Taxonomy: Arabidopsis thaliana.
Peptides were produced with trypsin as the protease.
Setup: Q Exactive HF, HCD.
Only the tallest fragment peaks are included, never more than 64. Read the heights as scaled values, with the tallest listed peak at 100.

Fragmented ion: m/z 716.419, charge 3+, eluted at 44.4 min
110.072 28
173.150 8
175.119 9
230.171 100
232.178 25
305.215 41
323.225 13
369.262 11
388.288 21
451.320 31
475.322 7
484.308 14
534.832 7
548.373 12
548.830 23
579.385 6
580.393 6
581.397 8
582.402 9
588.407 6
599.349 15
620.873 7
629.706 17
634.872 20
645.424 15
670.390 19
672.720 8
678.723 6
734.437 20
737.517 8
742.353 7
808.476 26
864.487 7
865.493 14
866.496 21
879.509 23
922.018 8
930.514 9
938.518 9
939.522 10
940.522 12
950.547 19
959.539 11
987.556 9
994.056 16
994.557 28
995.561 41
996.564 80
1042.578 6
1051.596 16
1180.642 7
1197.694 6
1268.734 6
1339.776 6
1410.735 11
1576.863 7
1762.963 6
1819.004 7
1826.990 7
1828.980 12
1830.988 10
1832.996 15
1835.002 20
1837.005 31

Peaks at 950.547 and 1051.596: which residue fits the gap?
Observed 101.049, residue mass 101.048, matched to threonine (T).

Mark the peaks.
y4 = 808.476, y5 = 879.509, y6 = 950.547, y7 = 1051.596, y8 = 1180.642, y10 = 1410.735, b1 = 737.517, b1++ = 369.262, b3++ = 484.308, b4++ = 548.830, b5 = 1197.694, b5++ = 599.349, b6 = 1268.734, b6++ = 634.872, b7 = 1339.776, b7++ = 670.390, cleaved tag = 305.215

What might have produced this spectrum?
[TMTpro]-K[TMTpro]TEETAAK[TMTpro]DEL (confidence 0.99)

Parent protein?
Protein disulfide isomerase-like 1-2 (PDIL1-2, Q9SRG3), residues 498 to 508; the same sequence is also encoded elsewhere (other genes: 2).

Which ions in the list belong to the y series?
y4, y5, y6, y7, y8 and y10.

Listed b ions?
b1, b3, b4, b5, b6 and b7.

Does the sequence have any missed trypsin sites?
2, on the C-terminal side of K1 and K8.